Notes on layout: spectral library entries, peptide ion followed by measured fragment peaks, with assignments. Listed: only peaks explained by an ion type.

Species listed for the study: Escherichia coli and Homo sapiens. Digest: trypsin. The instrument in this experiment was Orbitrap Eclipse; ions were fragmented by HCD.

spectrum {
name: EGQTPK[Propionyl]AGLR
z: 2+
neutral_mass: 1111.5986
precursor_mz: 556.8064
84.045 ... 11.7% <imm(E-H2O)>
86.097 ... 16.7% <imm(L/I)>
101.072 ... 13.3% <imm(Q)>
102.056 ... 17.6% <a1>
129.067 ... 5.2% <internal AG>
169.062 ... 6.5% <b2-H2O>
175.120 ... 25.4% <y1>
186.089 ... 9.1% <internal GQ>
282.184 ... 4.8% <internal PK[Propionyl]>
297.122 ... 26.0% <b3-H2O>
315.132 ... 8.8% <b3>
345.227 ... 14.4% <y3>
349.224 ... 38.8% <y6(2+)>
398.170 ... 12.0% <b4-H2O>
399.749 ... 7.0% <y7(2+)>
416.181 ... 4.6% <b4>
416.265 ... 21.7% <y4>
454.773 ... 5.2% <y8-H2O(2+)>
600.388 ... 8.5% <y5>
697.441 ... 100.0% <y6>
798.490 ... 24.2% <y7>
}
Estimated probability: 90%